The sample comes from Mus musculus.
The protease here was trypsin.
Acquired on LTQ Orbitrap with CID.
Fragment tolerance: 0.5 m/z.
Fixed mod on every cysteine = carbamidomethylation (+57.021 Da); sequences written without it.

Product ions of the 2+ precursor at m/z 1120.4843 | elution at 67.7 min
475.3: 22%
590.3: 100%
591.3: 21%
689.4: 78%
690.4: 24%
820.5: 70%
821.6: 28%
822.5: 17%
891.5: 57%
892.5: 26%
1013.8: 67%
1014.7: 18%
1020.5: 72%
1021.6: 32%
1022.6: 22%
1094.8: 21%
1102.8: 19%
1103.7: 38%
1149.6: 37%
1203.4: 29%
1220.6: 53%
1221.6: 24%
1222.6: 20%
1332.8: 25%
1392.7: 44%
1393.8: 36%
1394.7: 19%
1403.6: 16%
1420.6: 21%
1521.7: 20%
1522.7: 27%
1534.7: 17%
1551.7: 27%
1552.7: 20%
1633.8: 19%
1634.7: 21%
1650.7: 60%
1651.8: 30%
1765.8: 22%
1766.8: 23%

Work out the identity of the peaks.
475.3 y3; 590.3 y4 or b5; 689.4 y5; 690.4 y5 isotope; 820.5 y6; 821.6 y6 isotope; 891.5 y7; 892.5 y7 isotope; 1013.8 y17²⁺; 1020.5 y8 or b9; 1149.6 y9; 1220.6 y10; 1221.6 y10 isotope; 1392.7 y12; 1393.8 y12 isotope; 1403.6 b13-NH3; 1420.6 b13; 1521.7 y13; 1534.7 b14-NH3; 1551.7 b14; 1552.7 b14 isotope; 1633.8 b15-NH3; 1634.7 b15-NH3 isotope; 1650.7 y14; 1651.8 y14 isotope; 1765.8 b16; 1766.8 b16 isotope

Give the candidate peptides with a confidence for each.
TLNFNEEGDAEEAMVDNWR (99%)

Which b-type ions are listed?
b13, b14 and b16.

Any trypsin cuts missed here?
There are none.